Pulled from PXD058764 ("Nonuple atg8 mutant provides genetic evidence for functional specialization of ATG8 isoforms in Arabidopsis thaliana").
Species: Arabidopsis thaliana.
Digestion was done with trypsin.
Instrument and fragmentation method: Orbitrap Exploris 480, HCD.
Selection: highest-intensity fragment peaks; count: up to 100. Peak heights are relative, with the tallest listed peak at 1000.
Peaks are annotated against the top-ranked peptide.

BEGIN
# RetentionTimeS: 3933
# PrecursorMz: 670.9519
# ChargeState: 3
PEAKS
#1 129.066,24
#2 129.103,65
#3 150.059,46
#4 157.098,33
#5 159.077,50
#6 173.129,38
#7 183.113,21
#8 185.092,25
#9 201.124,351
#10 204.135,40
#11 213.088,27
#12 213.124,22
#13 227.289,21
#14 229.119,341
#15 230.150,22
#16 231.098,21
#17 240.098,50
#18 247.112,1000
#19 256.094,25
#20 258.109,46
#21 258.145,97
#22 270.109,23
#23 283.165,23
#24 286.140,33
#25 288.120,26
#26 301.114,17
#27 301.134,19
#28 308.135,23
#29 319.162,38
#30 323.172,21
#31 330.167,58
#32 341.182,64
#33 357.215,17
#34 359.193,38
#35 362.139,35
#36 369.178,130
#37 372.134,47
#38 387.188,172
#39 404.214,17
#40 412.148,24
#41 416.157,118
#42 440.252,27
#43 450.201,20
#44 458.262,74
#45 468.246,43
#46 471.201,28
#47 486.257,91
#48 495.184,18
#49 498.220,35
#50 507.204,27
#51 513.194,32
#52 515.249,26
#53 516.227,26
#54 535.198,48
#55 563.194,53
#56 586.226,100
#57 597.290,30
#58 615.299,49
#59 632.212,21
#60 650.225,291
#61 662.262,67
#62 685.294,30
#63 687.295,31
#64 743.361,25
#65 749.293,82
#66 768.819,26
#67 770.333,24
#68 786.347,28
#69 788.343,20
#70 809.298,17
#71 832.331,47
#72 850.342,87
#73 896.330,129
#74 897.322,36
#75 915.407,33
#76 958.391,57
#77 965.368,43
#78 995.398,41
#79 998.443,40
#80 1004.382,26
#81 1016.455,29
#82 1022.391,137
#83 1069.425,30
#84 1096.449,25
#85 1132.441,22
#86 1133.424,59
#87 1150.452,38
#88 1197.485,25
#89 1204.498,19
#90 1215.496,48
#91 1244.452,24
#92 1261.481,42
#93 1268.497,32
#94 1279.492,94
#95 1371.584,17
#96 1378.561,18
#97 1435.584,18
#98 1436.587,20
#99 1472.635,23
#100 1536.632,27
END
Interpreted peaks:
int GV-CO 129.103
y1 150.059
int GV 157.098
int TG 159.077
int DP-CO 185.092
a2 201.124
int DP 213.088
b2 229.119
int ET 231.098
int EQ-H2O 240.098
y2 247.112
int EQ 258.109
int TGV 258.145
int ETG-H2O 270.109
int GVE 286.140
int ETG 288.120
int QGD 301.114
b3 330.167
a4 359.193
y3 362.139
b4-H2O 369.178
int SM[+15.9949]H 372.134
b4 387.188
int HYD 416.157
a5 458.262
b5-H2O 468.246
int VSM[+15.9949]H 471.201
b5 486.257
int SM[+15.9949]HY 535.198
int M[+15.9949]HYD 563.194
b6-H2O 597.290
b6 615.299
y5 662.262
b7 743.361
y6 809.298
y7-CH4SO 832.331
y7 896.330
b9 915.407
y8 995.398
b10-H2O 998.443
b10 1016.455
y9 1096.449
y11-CH4SO 1204.498
y11 1268.497
Match: VETGVEQGDTVSM[+15.9949]HYDPM
Estimated confidence: very high, 98%
Mods: oxidation on M13
Chemical formula: C83H127N21O33S2
Theoretical neutral mass: 2009.8347 Da
Precursor neutral mass: 2009.834 Da
Stretches of unproven order: V1-E2, G8-D9, H14-Y15